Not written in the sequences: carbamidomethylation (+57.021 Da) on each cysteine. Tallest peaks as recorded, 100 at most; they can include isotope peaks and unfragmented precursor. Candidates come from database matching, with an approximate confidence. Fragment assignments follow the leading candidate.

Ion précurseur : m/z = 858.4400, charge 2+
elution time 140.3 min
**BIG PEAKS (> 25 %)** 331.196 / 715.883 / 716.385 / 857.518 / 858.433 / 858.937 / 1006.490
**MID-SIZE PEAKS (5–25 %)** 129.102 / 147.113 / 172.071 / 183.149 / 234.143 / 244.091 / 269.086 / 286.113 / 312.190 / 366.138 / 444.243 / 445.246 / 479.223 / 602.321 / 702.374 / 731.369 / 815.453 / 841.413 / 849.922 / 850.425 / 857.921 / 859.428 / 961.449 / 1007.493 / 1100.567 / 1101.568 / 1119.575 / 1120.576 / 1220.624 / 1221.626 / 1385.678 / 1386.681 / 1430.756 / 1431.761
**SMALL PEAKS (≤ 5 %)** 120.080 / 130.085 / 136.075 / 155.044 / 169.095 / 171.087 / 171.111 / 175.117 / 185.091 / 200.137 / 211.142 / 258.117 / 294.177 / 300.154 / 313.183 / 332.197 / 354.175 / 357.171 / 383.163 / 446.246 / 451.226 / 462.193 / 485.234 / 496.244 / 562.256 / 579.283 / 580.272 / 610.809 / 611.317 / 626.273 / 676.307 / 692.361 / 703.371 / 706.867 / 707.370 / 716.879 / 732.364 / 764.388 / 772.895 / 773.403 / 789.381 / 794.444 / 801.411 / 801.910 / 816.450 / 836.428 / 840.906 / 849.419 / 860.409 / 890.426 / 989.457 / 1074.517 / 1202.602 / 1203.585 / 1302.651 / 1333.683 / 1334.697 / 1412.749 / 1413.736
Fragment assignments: y1 = 147.113, y2 = 234.143, y3 = 331.196, y5 = 602.321, y6 = 731.369, y8 = 1006.490, y9 = 1119.575, y10 = 1220.624, y10(2+) = 610.809, y11 = 1333.683, y12 = 1430.756, y12(2+) = 715.883, y13(2+) = 772.895, y14(2+) = 801.411, b2 = 172.071, b3 = 286.113, b4 = 383.163, b5 = 496.244, b12 = 1385.678, y1-18 = 129.102, y1-17 = 130.085, y3-18 = 313.183, y7-18 = 841.413, y8-17 = 989.457, y10-18 = 1202.602, y10-17 = 1203.585, y12-18 = 1412.749, y12-17 = 1413.736, y12-18(2+) = 706.867, y12-17(2+) = 707.370, y13-17(2+) = 764.388, b2-17 = 155.044, b3-17 = 269.086, b4-17 = 366.138, b5-17 = 479.223, b6-18 = 579.283, b6-17 = 580.272, b7-18 = 692.361, a3 = 258.117, precursor-18(2+) = 849.419, precursor-17(2+) = 849.922, precursor(2+) = 858.433, internal PI-28 = 183.149, internal PS = 185.091, internal PI = 211.142, internal PIT-18 = 294.177, internal PIT = 312.190, imm(F) = 120.080, y3 isotope = 332.197, y12(2+) isotope = 716.385, y13(2+) isotope = 773.403, precursor-17(2+) isotope = 850.425, precursor(2+) isotope = 858.937, y8 isotope = 1007.493, y9 isotope = 1120.576, y10 isotope = 1221.626, y11 isotope = 1334.697, b12 isotope = 1386.681, y12 isotope = 1431.761
Proposed peptide: NGNPITIFQERDPSK (confidence 0.99)
Formula: C74H118N22O25; Calculated mass: 1714.8638 Da; Mass error: +0.9 ppm; Intensity explained: 78%; Backbone bonds with an ion: 12 of 14; From protein: Glyceraldehyde-3-phosphate dehydrogenase (GAPDH, P04406); Location: 70-84; Observed mass: 1714.865 Da

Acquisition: The sample originates from Homo sapiens. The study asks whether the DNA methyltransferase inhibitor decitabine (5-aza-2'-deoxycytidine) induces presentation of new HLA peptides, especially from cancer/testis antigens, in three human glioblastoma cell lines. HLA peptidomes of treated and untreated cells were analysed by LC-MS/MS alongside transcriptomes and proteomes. The sample: material: glioblastoma cell line cells. Fragmented by HCD.